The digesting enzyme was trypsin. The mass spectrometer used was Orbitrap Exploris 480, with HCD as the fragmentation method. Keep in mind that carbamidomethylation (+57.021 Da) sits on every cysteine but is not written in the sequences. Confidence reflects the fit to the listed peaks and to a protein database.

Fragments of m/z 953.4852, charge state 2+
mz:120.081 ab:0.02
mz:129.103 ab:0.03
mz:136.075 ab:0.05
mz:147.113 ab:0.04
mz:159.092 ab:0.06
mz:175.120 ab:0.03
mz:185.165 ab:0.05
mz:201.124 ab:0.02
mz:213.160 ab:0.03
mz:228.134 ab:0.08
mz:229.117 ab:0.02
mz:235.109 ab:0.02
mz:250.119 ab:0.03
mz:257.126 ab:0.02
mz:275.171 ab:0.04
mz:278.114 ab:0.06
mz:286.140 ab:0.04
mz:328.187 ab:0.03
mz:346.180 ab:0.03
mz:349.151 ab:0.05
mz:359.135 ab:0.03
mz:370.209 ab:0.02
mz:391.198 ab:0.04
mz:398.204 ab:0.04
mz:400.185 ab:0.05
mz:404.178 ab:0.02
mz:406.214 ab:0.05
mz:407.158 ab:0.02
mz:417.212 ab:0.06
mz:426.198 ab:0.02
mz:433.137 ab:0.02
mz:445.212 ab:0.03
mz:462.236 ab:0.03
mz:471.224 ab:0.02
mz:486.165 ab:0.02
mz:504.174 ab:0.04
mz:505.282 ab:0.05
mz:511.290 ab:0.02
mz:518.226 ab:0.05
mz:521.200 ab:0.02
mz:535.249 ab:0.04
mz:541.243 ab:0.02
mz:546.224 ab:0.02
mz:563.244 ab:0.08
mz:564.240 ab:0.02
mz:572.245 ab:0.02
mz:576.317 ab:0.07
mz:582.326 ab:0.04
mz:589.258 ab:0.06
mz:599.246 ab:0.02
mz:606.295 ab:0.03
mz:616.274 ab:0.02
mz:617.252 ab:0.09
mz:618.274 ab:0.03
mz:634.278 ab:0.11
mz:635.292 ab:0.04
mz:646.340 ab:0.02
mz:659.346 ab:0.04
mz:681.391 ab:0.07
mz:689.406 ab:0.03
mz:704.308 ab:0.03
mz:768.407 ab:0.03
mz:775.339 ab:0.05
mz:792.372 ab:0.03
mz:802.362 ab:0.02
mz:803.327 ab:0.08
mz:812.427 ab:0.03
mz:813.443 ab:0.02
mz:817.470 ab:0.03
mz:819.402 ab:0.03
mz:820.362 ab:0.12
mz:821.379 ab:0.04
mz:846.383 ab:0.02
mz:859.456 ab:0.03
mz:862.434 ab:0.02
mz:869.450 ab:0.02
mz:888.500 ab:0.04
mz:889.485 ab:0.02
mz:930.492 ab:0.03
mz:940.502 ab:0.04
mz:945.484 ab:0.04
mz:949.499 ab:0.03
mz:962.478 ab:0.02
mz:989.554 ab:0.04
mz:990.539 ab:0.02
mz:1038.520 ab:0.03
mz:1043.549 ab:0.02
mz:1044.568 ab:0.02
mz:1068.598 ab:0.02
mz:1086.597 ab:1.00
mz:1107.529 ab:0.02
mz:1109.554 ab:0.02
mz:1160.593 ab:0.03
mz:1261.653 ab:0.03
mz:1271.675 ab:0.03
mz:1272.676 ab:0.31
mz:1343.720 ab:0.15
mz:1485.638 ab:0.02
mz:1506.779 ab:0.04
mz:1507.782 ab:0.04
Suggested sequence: GDLNYAWPTAQIAVMGAK - almost certain, 99%
PTMs: none
Calculated mass: 1904.9455 Da
Matched intensity: 66%
Cleavages seen: 14 of 17
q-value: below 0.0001
Order not fixed by the main ion series: G1-L3, G16-A17
Fragment annotation:
- 129.103: y1-H2O
- 136.075: imm(Y)
- 147.113: y1
- 159.092: imm(W)
- 201.124: y2-NH3
- 228.134: internal LN
- 229.117: internal DL
- 235.109: internal YA
- 250.119: internal NY-CO
- 275.171: y3
- 278.114: internal NY
- 286.140: b3
- 349.151: internal NYA
- 391.198: internal LNY
- 398.204: internal PTAQ
- 400.185: b4
- 406.214: y4
- 462.236: internal LNYA
- 505.282: y5
- 511.290: internal PTAQI
- 535.249: a5
- 546.224: b5-NH3
- 563.244: b5
- 576.317: y6
- 582.326: internal PTAQIA
- 616.274: b6-H2O
- 617.252: b6-NH3
- 634.278: b6
- 689.406: y7
- 792.372: a7
- 802.362: b7-H2O
- 803.327: b7-NH3
- 817.470: y8
- 820.362: b7
- 888.500: y9
- 989.554: y10
- 1068.598: y11-H2O
- 1086.597: y11
- 1272.676: y12
- 1343.720: y13
- 1506.779: y14
- 1507.782: y14 isotope